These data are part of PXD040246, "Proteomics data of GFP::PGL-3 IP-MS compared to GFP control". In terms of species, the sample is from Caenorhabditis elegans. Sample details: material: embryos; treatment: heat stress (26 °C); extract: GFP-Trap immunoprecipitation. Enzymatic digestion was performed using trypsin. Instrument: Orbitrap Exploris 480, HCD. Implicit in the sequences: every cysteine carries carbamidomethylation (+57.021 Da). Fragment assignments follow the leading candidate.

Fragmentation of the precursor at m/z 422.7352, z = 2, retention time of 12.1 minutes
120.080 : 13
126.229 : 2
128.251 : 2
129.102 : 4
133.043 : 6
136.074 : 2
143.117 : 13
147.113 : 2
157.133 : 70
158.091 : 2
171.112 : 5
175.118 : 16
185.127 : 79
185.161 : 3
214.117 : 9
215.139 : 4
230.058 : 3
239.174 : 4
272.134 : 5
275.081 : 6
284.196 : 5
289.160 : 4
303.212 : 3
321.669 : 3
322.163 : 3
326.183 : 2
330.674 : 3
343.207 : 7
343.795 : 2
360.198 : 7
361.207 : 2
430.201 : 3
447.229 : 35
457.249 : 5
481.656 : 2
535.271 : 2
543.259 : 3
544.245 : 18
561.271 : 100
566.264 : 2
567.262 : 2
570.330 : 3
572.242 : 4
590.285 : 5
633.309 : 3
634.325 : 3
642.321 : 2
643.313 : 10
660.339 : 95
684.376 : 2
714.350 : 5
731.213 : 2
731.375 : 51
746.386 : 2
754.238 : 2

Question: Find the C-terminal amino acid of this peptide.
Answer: Arginine (R)

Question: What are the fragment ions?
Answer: 143.117 int AV-CO, 157.133 a2, 158.091 y1-NH3, 171.112 int AV, 175.118 y1, 185.127 b2, 214.117 int VN, 272.134 y2-NH3, 284.196 b3, 289.160 y2, 321.669 y6-H2O^2, 322.163 y6-NH3^2, 330.674 y6^2, 360.198 y3, 430.201 y4-NH3, 447.229 y4, 543.259 y5-H2O, 544.245 y5-NH3, 561.271 y5, 643.313 y6-NH3, 660.339 y6, 714.350 y7-NH3, 731.375 y7

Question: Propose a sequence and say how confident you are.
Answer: LAVNSANR [99%]

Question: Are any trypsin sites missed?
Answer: No missed sites.